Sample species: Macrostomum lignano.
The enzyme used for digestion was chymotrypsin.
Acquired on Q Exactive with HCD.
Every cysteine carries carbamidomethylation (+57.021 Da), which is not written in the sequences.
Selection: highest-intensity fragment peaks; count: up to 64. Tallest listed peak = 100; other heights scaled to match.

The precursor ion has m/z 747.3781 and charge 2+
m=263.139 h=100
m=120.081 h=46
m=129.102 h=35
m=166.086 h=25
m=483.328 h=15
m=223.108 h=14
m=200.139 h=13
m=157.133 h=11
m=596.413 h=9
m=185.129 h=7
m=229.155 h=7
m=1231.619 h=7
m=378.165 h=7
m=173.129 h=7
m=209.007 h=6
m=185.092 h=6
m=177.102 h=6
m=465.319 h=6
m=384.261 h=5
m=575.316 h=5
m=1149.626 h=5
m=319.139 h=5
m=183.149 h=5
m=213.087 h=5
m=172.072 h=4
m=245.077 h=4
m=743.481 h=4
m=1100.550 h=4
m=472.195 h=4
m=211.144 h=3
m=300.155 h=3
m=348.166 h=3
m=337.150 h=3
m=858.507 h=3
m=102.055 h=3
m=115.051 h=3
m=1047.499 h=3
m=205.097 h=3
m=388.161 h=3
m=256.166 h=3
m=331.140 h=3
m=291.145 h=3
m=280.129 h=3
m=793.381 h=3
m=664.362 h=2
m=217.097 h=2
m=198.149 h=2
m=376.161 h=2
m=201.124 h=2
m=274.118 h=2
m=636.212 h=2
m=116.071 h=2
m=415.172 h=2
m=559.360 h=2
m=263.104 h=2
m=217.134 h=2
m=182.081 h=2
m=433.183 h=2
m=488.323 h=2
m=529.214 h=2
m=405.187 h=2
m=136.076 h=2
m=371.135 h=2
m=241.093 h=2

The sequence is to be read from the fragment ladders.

A neutral mass of 1492.742 Da follows from the precursor at m/z 747.3781 with charge 2+.

Stepping through the y ions from the C-terminus, beginning from water plus a proton (19.018):
y1 166.086: +147.068 = F
y2 263.139: +97.053 = P
y3 378.165: +115.026 = D
The whole peptide (MH+) lies 1115.58 above the last y ion, matching a gap that this step does not resolve

From a start of one proton (1.007), the b ions read from the N-terminal end:
b2 185.129: +184.122 = a gap consistent with A + L/I
b3 256.166: +71.037 = A
b4 384.261: +128.095 = K
b5 483.328: +99.067 = V
b6 596.413: +113.085 = L/I
b7 743.481: +147.068 = F
b8 858.507: +115.026 = D
b(n) 1231.619: +373.112 = a gap that this step does not resolve
Beyond the last b ion, up to the whole peptide (MH+, less water): 244.12 = a gap consistent with F + P, or L/I + M

Across the two ladders, b 858.507 to the complement of y 378.165: 258.08 = possibly E + E

Combined: <184.122>AKVLFD<258.08>DPF. These steps give only the mass of each gap. I and L are not distinguished.

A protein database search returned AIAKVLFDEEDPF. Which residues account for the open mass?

The gap of 184.122 is AI, calculated 184.121.
The gap of 258.08 is EE, calculated 258.085.
Peptide mass: 1492.745 Da (calculated).

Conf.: firm
Peak assignments: y2 = 263.14, imm F = 120.08, y1 = 166.09, b5 = 483.33, int(AK) = 200.14, a2 = 157.13, b6 = 596.41, b2 = 185.13, b11 = 1231.62, y3 = 378.17, int(DP-28) = 185.09, b5-18 = 465.32, b4 = 384.26, int(DP) = 213.09, int(DE) = 245.08, b7 = 743.48, b8 = 858.51, imm E = 102.06, b3 = 256.17, int(FD) = 263.10, int(KVLF) = 488.32